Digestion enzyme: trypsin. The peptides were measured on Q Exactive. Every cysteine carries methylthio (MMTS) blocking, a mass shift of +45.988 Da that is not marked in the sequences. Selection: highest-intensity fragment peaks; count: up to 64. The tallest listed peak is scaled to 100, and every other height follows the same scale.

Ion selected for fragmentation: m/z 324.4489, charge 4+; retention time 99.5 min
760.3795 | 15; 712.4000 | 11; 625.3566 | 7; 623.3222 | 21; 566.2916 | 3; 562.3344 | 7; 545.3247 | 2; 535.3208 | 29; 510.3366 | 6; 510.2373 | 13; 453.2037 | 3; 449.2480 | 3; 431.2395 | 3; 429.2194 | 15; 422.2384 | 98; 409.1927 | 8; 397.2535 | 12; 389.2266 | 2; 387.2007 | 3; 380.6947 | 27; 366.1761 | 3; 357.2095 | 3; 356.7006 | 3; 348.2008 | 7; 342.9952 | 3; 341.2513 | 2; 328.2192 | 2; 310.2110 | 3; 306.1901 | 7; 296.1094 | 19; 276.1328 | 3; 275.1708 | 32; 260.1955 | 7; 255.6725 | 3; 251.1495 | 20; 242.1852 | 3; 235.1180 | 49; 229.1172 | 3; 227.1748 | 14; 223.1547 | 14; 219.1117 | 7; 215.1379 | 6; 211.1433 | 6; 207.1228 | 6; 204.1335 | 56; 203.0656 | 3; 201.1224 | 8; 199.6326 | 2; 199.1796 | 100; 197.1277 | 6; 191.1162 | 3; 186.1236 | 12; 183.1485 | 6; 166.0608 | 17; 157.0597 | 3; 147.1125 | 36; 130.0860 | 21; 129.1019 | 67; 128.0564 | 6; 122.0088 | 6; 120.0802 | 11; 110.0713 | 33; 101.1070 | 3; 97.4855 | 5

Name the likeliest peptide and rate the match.
LKVELSDLHIK
Estimated confidence: very strong
Lower-ranked matches: n/a

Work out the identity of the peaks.
m/z 129.1019: y(1)-H2O
m/z 147.1125: y(1)
m/z 110.0713: H immonium
m/z 130.0860: y(1)-NH3
m/z 397.2535: y(3)
m/z 712.4000: y(6)
m/z 260.1955: y(2)
m/z 510.3366: y(4)
m/z 242.1852: b(2)
m/z 255.6725: y(4)++
m/z 101.1070: K immonium
m/z 356.7006: y(6)++
m/z 341.2513: b(3)